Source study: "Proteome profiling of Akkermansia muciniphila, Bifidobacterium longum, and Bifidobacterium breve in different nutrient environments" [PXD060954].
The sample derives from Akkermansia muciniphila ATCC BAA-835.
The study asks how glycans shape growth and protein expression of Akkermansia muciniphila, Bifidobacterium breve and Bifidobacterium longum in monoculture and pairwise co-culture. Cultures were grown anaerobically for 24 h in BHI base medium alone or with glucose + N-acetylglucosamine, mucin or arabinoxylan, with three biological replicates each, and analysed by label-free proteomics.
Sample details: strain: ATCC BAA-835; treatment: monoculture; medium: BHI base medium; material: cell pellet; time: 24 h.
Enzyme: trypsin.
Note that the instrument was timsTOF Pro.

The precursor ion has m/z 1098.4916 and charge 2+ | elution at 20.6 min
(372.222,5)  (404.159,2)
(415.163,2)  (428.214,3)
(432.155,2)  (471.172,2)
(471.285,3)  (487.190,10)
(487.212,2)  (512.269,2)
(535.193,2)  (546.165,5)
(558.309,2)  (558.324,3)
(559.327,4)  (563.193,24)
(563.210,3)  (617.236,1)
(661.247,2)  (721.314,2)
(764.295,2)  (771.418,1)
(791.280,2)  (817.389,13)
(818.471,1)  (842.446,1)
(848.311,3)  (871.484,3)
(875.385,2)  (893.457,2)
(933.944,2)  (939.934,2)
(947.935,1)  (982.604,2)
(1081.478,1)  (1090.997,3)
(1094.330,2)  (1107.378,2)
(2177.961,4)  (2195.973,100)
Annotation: y4 at 372.222 | y5 +V at 471.285 | y6 +S at 558.324 | y9 +AEI at 871.484 | y17^2 at 817.389 | y19^2 +NM at 939.934 | b4 at 432.155 | b5 +M at 563.193 | b7 +PM at 791.280 | b8 +G at 848.311 | b11 +DGS at 1107.378 | b5-NH3 at 546.165 | a4 at 404.159 | a5 at 535.193 | p at 2195.973
Best candidate: AMDNMPMGDGSAFAEISVGPAK - 0.90
Modified residues: none; Monoisotopic mass: 2194.9697 Da; Error: -0.5 ppm; Species: Akkermansia muciniphila; Order not shown by the fragments: A1-D3, P6-M7, D9-S11, A12-F13, A14-I16, G19-K22